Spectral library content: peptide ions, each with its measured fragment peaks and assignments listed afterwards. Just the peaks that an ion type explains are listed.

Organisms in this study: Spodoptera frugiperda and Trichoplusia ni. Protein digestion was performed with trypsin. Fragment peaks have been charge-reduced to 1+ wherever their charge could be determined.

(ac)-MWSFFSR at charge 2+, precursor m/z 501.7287
120.081 (3) = imm. F
146.064 (12) = a1+
159.092 (69) = imm. W
174.058 (7) = b1+
175.119 (8) = y1+
235.107 (2) = internal-SF
245.125 (4) = y2-NH3+
246.124 (3) = internal-WS-CO
256.109 (3) = internal-WS-H2O
262.152 (5) = y2+
274.119 (3) = internal-WS
360.138 (4) = b2+
392.194 (3) = y3-NH3+
409.220 (24) = y3+
429.159 (1) = b3-H2O+
556.288 (42) = y4+
625.307 (4) = y5-H2O+
643.321 (100) = y5+
812.374 (12) = y6-NH3+
829.400 (48) = y6+
Est. probability: 99%

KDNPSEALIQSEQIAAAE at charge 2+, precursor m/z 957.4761
143.081 (10) = internal-AA
148.061 (17) = y1+
185.128 (7) = internal-AL
198.086 (3) = internal-QS-H2O
214.118 (6) = internal-AAA
214.155 (3) = internal-IQ-CO
216.099 (3) = internal-QS
217.082 (11) = internal-SE
219.098 (29) = y2+
240.098 (7) = internal-EQ-H2O
242.151 (15) = internal-IQ
258.108 (7) = internal-EQ
290.135 (3) = y3+
327.130 (7) = internal-DNP
345.140 (31) = internal-QSE
358.173 (11) = b3+
361.171 (10) = y4+
385.172 (10) = internal-PSEA
458.225 (8) = internal-IQSE
473.197 (15) = internal-QSEQ
484.757 (3) = b9++
498.256 (8) = internal-PSEAL
542.257 (6) = b5+
548.784 (8) = b10++
592.298 (7) = b11++
611.339 (3) = internal-PSEALI
647.822 (14) = b12-H2O++
653.290 (8) = b6-H2O+
671.299 (17) = b6+
724.324 (4) = b7-H2O+
742.336 (37) = b7+
827.427 (10) = a8+
837.413 (5) = b8-H2O+
855.422 (91) = b8+
940.505 (7) = a9+
950.496 (9) = b9-H2O+
968.506 (100) = b9+
1079.537 (7) = b10-NH3+
1096.565 (62) = b10+
1165.583 (7) = b11-H2O+
1183.587 (16) = b11+
1294.630 (8) = b12-H2O+
1312.641 (52) = b12+
1422.694 (14) = b13-H2O+
1440.699 (71) = b13+
1553.788 (26) = b14+
Est. probability: 99%

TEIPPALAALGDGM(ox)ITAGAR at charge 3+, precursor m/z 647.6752
169.097 (2) = internal-PA
175.119 (6) = y1+
203.103 (29) = a2+
231.098 (70) = b2+
266.150 (15) = internal-PPA
282.182 (6) = internal-PAL
303.178 (11) = y3+
344.181 (8) = b3+
374.215 (20) = y4+
379.235 (23) = internal-IPPA
424.253 (2) = internal-PALAA
450.271 (15) = internal-PPALA
475.263 (53) = y5+
521.309 (17) = internal-PPALAA
588.345 (34) = y6+
609.324 (27) = b6+
671.387 (3) = y7-CH4SO+
722.409 (45) = b7+
728.407 (21) = y8-CH4SO+
792.403 (17) = y8+
793.447 (21) = b8+
843.437 (9) = y9-CH4SO+
864.483 (41) = b9+
900.455 (64) = y10-CH4SO+
907.427 (24) = y9+
964.453 (100) = y10+
1013.535 (12) = y11-CH4SO+
1077.536 (33) = y11+
1084.568 (8) = y12-CH4SO+
1148.567 (13) = y12+
1155.615 (5) = y13-CH4SO+
1219.607 (7) = y13+
1500.787 (13) = y16+
1533.843 (52) = y17-CH4SO+
1579.821 (10) = y17-H2O+
1597.839 (86) = y17+
Est. probability: 99%